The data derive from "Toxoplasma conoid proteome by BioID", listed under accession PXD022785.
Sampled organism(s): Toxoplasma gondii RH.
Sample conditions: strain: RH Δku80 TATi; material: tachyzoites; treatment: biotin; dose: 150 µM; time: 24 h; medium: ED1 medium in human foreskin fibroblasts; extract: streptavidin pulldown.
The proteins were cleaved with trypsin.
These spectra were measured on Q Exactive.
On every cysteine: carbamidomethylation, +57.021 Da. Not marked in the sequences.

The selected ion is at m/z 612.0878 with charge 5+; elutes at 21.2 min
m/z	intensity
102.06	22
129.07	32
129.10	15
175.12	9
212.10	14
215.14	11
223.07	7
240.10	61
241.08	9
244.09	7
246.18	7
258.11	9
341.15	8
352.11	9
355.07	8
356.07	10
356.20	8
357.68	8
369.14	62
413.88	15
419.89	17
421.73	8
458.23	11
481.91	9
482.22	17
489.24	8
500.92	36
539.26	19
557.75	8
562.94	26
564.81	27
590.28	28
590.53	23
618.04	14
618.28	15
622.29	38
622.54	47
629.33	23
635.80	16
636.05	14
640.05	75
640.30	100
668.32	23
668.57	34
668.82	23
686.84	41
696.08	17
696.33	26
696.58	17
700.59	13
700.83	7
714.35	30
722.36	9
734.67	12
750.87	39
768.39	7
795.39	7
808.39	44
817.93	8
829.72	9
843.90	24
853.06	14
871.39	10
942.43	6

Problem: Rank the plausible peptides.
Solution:
  EQELAQRPSDSEADGADEGTKKPQGAGER (prob. 99%)

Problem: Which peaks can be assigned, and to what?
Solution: a1 102.06; internal-GA 129.07; y1 175.12; b2-H2O 240.10; b2-NH3 241.08; internal-ADG 244.09; b2 258.11; internal-AQR 356.20; y7²⁺ 357.68; b3-H2O 369.14; y12³⁺ 419.89; y8²⁺ 421.73; y13³⁺ 458.23; y14³⁺ 481.91; b4-H2O 482.22; y5 489.24; y15³⁺ 500.92; y16³⁺ 539.26; y17³⁺ 562.94; y11²⁺ 564.81; y12²⁺ 629.33; y13²⁺ 686.84; y7-H2O 696.33; y7 714.35; y14²⁺ 722.36; y22³⁺ 734.67; y15²⁺ 750.87; y16²⁺ 808.39; y17²⁺ 843.90; y25³⁺ 853.06

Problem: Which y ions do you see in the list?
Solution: y1, y5, y7, y8, y11, y12, y13, y14, y15, y16, y17, y22 and y25.

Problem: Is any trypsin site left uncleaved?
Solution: 1 found, after K21.